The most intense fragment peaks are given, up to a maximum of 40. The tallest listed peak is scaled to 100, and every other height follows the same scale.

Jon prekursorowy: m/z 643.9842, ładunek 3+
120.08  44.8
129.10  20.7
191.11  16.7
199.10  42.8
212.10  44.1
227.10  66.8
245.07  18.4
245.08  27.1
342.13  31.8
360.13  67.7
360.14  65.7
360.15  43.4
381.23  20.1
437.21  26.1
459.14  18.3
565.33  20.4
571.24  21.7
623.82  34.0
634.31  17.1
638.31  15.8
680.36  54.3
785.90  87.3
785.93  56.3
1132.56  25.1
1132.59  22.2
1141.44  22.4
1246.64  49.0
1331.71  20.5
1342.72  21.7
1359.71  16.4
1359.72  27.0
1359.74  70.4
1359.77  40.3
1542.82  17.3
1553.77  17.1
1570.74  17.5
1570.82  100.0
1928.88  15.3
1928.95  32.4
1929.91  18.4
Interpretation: AFVKHSTVFDNLPNPED, strong
PTMs: none
Precursor error: +2.0 ppm
Explained intensity: 53%
Backbone bonds with an ion: 4 of 16
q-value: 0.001
Protein match: Serotransferrin (TF, Q29443)
Residues: 226-242
Order not shown by the fragments: A1-D10, P13-N14, P15-D17
Annotation:
120.08  44.8 "imm F"
129.10  20.7 "none"
191.11  16.7 "none"
199.10  42.8 "none"
212.10  44.1 "none"
227.10  66.8 "int. PE"
245.07  18.4 "none"
245.08  27.1 "y2-H2O"
342.13  31.8 "y3-H2O"
360.13  67.7 "none"
360.14  65.7 "y3"
360.15  43.4 "none"
381.23  20.1 "none"
437.21  26.1 "none"
459.14  18.3 "none"
565.33  20.4 "b5-H2O"
571.24  21.7 "y5"
623.82  34.0 "b11^2"
634.31  17.1 "none"
638.31  15.8 "precursor-NH3^3"
680.36  54.3 "b12^2"
785.90  87.3 "b14^2"
785.93  56.3 "none"
1132.56  25.1 "b10"
1132.59  22.2 "none"
1141.44  22.4 "none"
1246.64  49.0 "b11"
1331.71  20.5 "a12"
1342.72  21.7 "b12-NH3"
1359.71  16.4 "b12"
1359.72  27.0 "none"
1359.74  70.4 "none"
1359.77  40.3 "none"
1542.82  17.3 "a14"
1553.77  17.1 "b14-NH3"
1570.74  17.5 "none"
1570.82  100.0 "b14"
1928.88  15.3 "none"
1928.95  32.4 "none"
1929.91  18.4 "none"

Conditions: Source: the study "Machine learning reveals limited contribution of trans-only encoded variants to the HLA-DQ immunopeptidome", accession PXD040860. Sample origin: Homo sapiens. Conditions of this sample: run type: fraction series; strain: IHW09060; material: HLA-homozygous B lymphoblastoid cells; medium: RPMI with 15% fetal bovine serum and sodium pyruvate; extract: HLA-DQ-bound peptides (SPVL3 antibody affinity eluate); fraction: RP-HPLC fraction 21. The samples were not digested with a protease. MS/MS acquired on TripleTOF 5600.